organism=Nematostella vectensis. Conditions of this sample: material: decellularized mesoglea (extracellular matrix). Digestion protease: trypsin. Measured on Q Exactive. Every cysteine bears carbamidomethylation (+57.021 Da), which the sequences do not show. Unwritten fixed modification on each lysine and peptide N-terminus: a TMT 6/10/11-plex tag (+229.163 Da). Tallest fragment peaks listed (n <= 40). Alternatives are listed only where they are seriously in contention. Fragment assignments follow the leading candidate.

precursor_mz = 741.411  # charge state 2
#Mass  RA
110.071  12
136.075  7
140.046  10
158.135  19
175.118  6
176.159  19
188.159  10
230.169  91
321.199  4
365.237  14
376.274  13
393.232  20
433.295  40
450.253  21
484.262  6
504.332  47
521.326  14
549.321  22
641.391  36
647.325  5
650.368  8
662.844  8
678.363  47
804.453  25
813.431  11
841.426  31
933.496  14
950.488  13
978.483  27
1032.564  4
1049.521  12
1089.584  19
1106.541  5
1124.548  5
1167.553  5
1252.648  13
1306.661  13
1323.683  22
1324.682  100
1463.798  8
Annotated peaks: 110.071 (imm H) | 136.075 (imm Y) | 230.169 (cleaved tag) | 321.199 (y4²⁺) | 365.237 (a1) | 376.274 (y1) | 393.232 (b1) | 433.295 (y2) | 450.253 (b2) | 504.332 (y3) | 521.326 (a3) | 549.321 (b3) | 641.391 (y4) | 650.368 (a4) | 678.363 (b4) | 804.453 (y5) | 813.431 (a5) | 841.426 (b5) | 933.496 (y6) | 950.488 (a6) | 978.483 (b6) | 1032.564 (y7) | 1049.521 (b7) | 1089.584 (y8) | 1106.541 (b8)
Rank 1: YGVEYHAGK
ID confidence: 99%
Elemental formula: C63[13C]8H106N14[15N]2O18
Theoretical neutral mass: 1480.8080 Da
Bond coverage: 8 of 8
Observed mass: 1480.807 Da